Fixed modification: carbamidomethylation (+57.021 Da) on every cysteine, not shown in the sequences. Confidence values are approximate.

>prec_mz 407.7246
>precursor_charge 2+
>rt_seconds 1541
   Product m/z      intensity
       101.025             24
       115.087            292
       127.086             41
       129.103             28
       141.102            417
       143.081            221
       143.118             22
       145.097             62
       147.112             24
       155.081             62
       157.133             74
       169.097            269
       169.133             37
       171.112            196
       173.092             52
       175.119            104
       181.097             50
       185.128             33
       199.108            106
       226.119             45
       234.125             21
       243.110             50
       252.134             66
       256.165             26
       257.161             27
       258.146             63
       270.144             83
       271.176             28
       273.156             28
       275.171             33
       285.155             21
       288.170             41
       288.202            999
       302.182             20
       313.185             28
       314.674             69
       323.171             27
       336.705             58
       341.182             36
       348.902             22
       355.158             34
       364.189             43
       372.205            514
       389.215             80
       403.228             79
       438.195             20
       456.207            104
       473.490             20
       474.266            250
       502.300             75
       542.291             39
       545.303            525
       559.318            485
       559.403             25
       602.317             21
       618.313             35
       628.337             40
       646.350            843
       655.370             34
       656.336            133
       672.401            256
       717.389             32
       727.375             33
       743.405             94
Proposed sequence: APTAADLR - high, 99%
Chemical formula: C34H59N11O12
Mass error: +0.2 ppm
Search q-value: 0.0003
Residues the ladder does not order: none
Fragment matches: 175.119: y1+, 288.202: y2+, 403.228: y3+, 474.266: y4+, 545.303: y5+, 273.156: y5++, 646.350: y6+, 743.405: y7+, 372.205: y7++, 169.097: b2+, 270.144: b3+, 341.182: b4+, 271.176: y2-NH3+, 628.337: y6-H2O+, 314.674: y6-H2O++, 252.134: b3-H2O+, 323.171: b4-H2O+, 141.102: a2+, 145.097: TA-CO internal, 155.081: TA-H2O internal, 171.112: PT-CO internal, 173.092: TA internal, 181.097: PT-H2O internal, 199.108: PT internal, 456.207: PTAAD internal
Apparently also in the isolation window: AALGLNQK, charge 2, m/z 407.74; its peaks: 143.081: b2+, 147.112: y1+, 256.165: b3+, 275.171: y2+, 313.185: b4+, 389.215: y3+, 502.300: y4+, 559.318: y5+, 672.401: y6+

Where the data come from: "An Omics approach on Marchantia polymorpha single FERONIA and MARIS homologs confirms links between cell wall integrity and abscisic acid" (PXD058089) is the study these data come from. organism=Marchantia polymorpha. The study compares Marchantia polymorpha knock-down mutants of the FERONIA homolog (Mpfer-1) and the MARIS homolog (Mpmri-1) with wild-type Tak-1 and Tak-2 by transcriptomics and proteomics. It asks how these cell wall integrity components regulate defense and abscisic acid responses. The sample: run type: fraction series; material: thallus with rhizoids; pooled conditions: Tak-1, Tak-2, Mpfer-1, Mpmri-1; extract: strong cation exchange fractionation; fraction: SCX fraction 5. Enzymatic digestion was performed using trypsin. The peptide ions were fragmented by HCD; the mass spectrometer was Q Exactive Plus.